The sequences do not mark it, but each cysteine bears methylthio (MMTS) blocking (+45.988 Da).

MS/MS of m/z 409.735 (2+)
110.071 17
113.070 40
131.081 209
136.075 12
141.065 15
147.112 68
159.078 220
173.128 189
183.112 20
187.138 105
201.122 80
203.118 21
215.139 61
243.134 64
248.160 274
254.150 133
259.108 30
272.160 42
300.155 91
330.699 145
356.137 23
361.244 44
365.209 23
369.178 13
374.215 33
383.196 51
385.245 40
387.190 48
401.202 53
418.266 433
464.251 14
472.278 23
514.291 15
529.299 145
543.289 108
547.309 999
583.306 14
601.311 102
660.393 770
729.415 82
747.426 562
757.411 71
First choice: ASIEGITK
Certainty: firm, 99%
Modified residues: none | Chemical formula: C35H63N9O13 | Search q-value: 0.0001 | Observed mass: 817.455 Da | Order taken from the database: none
Interpreted peaks: {"a2": 131.081, "b2-H2O": 141.065, "y1": 147.112, "b2": 159.078, "y4-NH3(2+)": 201.122, "int(IT)": 215.139, "int(IE)": 243.134, "y2": 248.160, "b3-H2O": 254.150, "b3": 272.160, "int(IEG)": 300.155, "y6(2+)": 330.699, "y3": 361.244, "y7-H2O(2+)": 365.209, "y7(2+)": 374.215, "b4-H2O": 383.196, "int(SIEG)": 387.190, "b4": 401.202, "y4": 418.266, "y5-H2O": 529.299, "y5": 547.309, "y6": 660.393, "y7-H2O": 729.415, "y7": 747.426}

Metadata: Proteolysis: trypsin. The instrument used was LTQ Orbitrap Elite.